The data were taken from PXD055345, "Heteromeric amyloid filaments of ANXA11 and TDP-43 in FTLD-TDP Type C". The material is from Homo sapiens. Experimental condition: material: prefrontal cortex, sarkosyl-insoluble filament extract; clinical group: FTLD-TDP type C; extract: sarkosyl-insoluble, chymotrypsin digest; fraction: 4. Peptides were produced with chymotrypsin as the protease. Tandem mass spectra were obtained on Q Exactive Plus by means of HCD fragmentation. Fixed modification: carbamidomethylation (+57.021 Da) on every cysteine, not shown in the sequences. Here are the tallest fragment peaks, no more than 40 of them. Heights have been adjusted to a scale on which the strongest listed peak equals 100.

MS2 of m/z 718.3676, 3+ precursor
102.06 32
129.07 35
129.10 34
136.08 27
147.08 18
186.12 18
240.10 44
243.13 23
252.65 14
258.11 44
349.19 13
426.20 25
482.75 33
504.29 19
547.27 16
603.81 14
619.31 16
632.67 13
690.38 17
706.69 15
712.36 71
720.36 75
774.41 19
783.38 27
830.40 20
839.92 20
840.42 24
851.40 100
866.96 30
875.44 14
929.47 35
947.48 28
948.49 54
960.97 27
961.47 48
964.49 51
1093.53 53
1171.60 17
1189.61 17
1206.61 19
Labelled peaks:
* 504.29 = y5
* 252.65 = y5(2+)
* 619.31 = y6
* 720.36 = y7
* 851.40 = y8
* 426.20 = y8(2+)
* 964.49 = y9
* 482.75 = y9(2+)
* 1093.53 = y10
* 547.27 = y10(2+)
* 1206.61 = y11
* 603.81 = y11(2+)
* 774.41 = y14(2+)
* 866.96 = y16(2+)
* 948.49 = y17(2+)
* 632.67 = y17(3+)
* 258.11 = b2
* 947.48 = b8
* 1189.61 = b10
* 129.10 = y1-H2O
* 186.12 = y2-H2O
* 240.10 = b2-H2O
* 830.40 = b7-H2O
* 929.47 = b8-H2O
* 1171.60 = b10-H2O
* 102.06 = a1
* 712.36 = precursor-H2O(3+)
* 243.13 = int. IE
* 349.19 = int. YGK
* 136.08 = Imm-Y
Likeliest peptide: EQYGKIEVIEIMTDRGSGK [high]
PTMs: none
Chemical formula: C92H153N25O32S
Calculated monoisotopic mass: 2152.0834 Da
Precursor mass error: -1.1 ppm
Intensity explained: 80%
Bonds covered: 10 of 18
Neutral mass: 2152.081 Da
Cleavage: one end was not made by the enzyme
Order not fixed by the main ion series: E1-Q2, G4-K5, I6-V8, R15-K19